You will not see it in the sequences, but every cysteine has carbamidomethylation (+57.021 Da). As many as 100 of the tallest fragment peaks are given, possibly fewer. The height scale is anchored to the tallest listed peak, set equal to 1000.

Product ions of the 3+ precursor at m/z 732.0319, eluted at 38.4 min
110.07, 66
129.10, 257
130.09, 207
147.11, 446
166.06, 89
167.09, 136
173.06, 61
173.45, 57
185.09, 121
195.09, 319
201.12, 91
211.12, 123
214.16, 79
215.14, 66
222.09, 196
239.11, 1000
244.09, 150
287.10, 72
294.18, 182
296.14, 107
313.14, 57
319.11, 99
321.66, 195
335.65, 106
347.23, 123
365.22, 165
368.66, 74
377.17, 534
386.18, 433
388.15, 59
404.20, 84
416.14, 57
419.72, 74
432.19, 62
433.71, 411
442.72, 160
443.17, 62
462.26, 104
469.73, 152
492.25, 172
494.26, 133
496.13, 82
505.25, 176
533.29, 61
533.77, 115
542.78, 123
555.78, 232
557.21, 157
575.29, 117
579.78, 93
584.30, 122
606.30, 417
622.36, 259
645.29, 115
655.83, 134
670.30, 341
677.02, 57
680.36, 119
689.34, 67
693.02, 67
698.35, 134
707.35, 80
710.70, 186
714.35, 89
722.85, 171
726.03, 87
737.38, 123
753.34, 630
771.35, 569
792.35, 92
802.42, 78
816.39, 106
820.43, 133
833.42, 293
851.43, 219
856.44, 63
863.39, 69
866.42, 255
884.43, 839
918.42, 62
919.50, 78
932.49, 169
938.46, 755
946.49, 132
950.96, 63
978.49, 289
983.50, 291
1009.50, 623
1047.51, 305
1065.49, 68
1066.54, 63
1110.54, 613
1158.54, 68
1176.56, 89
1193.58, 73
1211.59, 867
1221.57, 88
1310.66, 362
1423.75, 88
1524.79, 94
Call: THGM(+15.99)NITIVTTASNDKEAFK (very strong, 99%)
Modified residues: oxidation on M4; Calculated mass: 2193.0736 Da; Error: +0.1 ppm; Share of listed intensity explained: 81%; Backbone bonds with an ion: 19 of 19; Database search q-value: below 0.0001; Species: Sulfurospirillum multivorans; Order not fixed by the main ion series: none
Explained peaks: 110.07 [immonium H]; 129.10 [y1-H2O]; 130.09 [y1-NH3]; 147.11 [y1]; 167.09 [internal HG-CO]; 195.09 [internal HG]; 201.12 [internal VT]; 211.12 [a2]; 215.14 [internal IT]; 222.09 [b4++]; 239.11 [b2]; 294.18 [y2]; 296.14 [b3]; 319.11 [internal GM(+15.99)N]; 335.65 [b6++]; 365.22 [y3]; 377.17 [b7-H2O++]; 386.18 [b7++]; 388.15 [internal ASND]; 432.19 [internal GM(+15.99)NI]; 433.71 [b8-H2O++]; 442.72 [b8++]; 443.17 [b4]; 469.73 [y8++]; 492.25 [b9++]; 494.26 [y4]; 505.25 [y9++]; 533.77 [b10-H2O++]; 542.78 [b10++]; 555.78 [y10++]; 557.21 [b5]; 584.30 [b11-H2O++]; 606.30 [y11++]; 622.36 [y5]; 655.83 [y12++]; 670.30 [b6]; 698.35 [y19+++]; 707.35 [b7-CH4SO]; 710.70 [p-CH4SO+++]; 726.03 [p-H2O+++]; 737.38 [y6]; 753.34 [b7-H2O]; 771.35 [b7]; 820.43 [b8-CH4SO]; 833.42 [y7-H2O]; 851.43 [y7]; 856.44 [a8]; 866.42 [b8-H2O]; 884.43 [b8]; 919.50 [b9-CH4SO]; 938.46 [y8]; 946.49 [y18-CH4SO++]; 950.96 [b18++]; 978.49 [y18++]; 983.50 [b9]; 1009.50 [y9]; 1066.54 [b10-H2O]; 1110.54 [y10]; 1193.58 [y11-H2O]; 1211.59 [y11]; 1310.66 [y12]; 1423.75 [y13]; 1524.79 [y14]

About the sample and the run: The study's record names Sulfurospirillum multivorans and Sulfurospirillum cavolei NBRC 109482. Conditions of this sample: material: cells; extract: crude extract, short SDS gel cleanup. The protease here was trypsin. MS/MS on Orbitrap Fusion, fragmentation by HCD.